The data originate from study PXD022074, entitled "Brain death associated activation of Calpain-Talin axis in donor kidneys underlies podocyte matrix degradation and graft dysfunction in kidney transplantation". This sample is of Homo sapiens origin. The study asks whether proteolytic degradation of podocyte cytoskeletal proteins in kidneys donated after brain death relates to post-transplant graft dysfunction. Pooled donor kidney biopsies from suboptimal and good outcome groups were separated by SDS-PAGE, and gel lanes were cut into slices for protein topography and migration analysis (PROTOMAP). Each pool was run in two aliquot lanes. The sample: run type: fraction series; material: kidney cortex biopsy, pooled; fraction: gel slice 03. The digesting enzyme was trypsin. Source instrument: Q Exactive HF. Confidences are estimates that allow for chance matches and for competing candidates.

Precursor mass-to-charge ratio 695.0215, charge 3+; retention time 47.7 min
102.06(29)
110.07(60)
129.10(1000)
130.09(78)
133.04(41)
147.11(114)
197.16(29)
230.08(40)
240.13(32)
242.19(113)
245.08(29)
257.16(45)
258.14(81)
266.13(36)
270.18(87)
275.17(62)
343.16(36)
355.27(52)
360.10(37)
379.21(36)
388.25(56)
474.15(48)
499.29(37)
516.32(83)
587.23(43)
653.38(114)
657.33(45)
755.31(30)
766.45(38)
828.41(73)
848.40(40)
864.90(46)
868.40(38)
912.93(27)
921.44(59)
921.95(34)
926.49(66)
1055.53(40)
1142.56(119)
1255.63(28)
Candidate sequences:
* IKLNDEDLSEC[Carbamidomethyl]LHQIQK, 0.99
Elemental formula: C88H147N25O31S
Calculated mass: 2082.0416 Da
Error: +0.5 ppm
Explained intensity: 91%
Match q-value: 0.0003
Protein match: Cubilin (CUBN, O60494)
Protein positions: 71-87
Neutral mass: 2082.043 Da
Residues the ladder does not order: N4-D7
Assignments: y1-H2O (129.10), y9 (1142.56), y5 (653.38), y1 (147.11), b2 (242.19), y4 (516.32), y2-NH3 (258.14), y1-NH3 (130.09), b7 (828.41), y7 (926.49), y2 (275.17), Imm-H (110.07), y15++ (921.44), y3 (388.25), b3 (355.27), internal NDED (474.15), y14++ (864.90), y16+++ (657.33), y2-H2O (257.16), Imm-C(cam) (133.04), internal ND (230.08), y8 (1055.53), b14++ (848.40), y6 (766.45), internal DED (360.10), y4-NH3 (499.29), internal HQ (266.13), internal LHQ (379.21), internal LND (343.16), internal DE (245.08), Imm-E (102.06), y10 (1255.63), y15-NH3++ (912.93)